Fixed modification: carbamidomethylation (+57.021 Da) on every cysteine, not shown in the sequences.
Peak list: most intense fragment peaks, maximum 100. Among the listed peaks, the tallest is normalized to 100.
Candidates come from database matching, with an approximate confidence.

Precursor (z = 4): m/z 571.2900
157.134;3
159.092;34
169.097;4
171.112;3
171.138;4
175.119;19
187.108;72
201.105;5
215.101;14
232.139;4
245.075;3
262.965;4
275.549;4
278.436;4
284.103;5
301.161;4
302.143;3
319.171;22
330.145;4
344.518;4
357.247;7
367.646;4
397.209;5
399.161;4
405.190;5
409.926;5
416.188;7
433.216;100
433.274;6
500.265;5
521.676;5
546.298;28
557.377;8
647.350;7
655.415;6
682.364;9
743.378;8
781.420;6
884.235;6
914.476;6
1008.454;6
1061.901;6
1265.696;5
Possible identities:
1. DVSDEKLRDYIWNTLNSGR at M+1 - 0.90
Monoisotopic mass: 2280.1135 Da
Share of listed intensity explained: 69%
Backbone bonds with an ion: 7 of 18
Protein match: Citrate synthase, mitochondrial (CS, O75390)
Species: Homo sapiens
Precursor neutral mass: 2281.131 Da (M+1 peak)
What each peak is:
159.09,W immonium
175.12,y1+
187.11,a2+
215.10,b2+
232.14,y2+
245.08,internal DE
301.16,y3-H2O+
302.14,y3-NH3+
319.17,y3+
416.19,y4-NH3+
433.22,y4+
546.30,y5+
647.35,y6+
743.38,y7-H2O+

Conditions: This one is from Homo sapiens. Conditions of this sample: material: colon mucosa biopsy (sigmoid); clinical group: healthy control; method: nanoLC C18, Q Exactive Plus, positive DDA, label-free. The sample was digested using trypsin. Fragmentation type: HCD.